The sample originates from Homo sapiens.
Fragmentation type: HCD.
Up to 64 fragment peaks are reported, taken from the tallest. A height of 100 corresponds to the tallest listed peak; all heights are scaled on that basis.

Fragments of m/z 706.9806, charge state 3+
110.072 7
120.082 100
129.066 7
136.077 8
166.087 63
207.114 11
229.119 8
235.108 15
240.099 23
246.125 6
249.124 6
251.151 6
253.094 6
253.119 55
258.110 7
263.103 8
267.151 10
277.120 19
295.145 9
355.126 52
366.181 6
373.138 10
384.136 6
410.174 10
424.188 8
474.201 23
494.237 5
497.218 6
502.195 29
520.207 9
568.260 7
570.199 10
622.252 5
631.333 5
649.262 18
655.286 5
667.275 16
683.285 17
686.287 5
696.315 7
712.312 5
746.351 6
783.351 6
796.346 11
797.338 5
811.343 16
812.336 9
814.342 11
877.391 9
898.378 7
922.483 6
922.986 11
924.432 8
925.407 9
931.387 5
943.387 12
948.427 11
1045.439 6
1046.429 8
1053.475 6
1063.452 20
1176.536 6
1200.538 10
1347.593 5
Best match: EQDFFFELDAMDHLQSF, probability 99%
PTMs: none | Matched intensity: 72% | Bond coverage: 12 of 16 | Organism: Homo sapiens
Labelled peaks:
110.072 7 imm. H
120.082 100 imm. F
129.066 7 ?
136.077 8 ?
166.087 63 y1
207.114 11 ?
229.119 8 int(LD)
235.108 15 y2-H2O
240.099 23 b2-H2O
246.125 6 ?
249.124 6 int(FE-CO)
251.151 6 int(HL)
253.094 6 int(DH)
253.119 55 y2
258.110 7 b2
263.103 8 int(DF)
267.151 10 int(FF-CO)
277.120 19 int(FE)
295.145 9 int(FF)
355.126 52 b3-H2O
366.181 6 int(DHL)
373.138 10 b3
384.136 6 int(MDH)
410.174 10 int(DFF)
424.188 8 int(FFE)
474.201 23 ?
494.237 5 int(DHLQ)
497.218 6 int(MDHL)
502.195 29 b4-H2O
520.207 9 b4
568.260 7 ?
570.199 10 ?
622.252 5 ?
631.333 5 ?
649.262 18 b5-H2O
655.286 5 ?
667.275 16 b5
683.285 17 ?
686.287 5 ?
696.315 7 ?
712.312 5 ?
746.351 6 y6
783.351 6 ?
796.346 11 ?
797.338 5 ?
811.343 16 ?
812.336 9 ?
814.342 11 b6
877.391 9 y7
898.378 7 ?
922.483 6 ?
922.986 11 ?
924.432 8 ?
925.407 9 ?
931.387 5 ?
943.387 12 b7
948.427 11 y8
1045.439 6 y9-H2O
1046.429 8 y9-NH3
1053.475 6 ?
1063.452 20 y9
1176.536 6 y10
1200.538 10 ?
1347.593 5 ?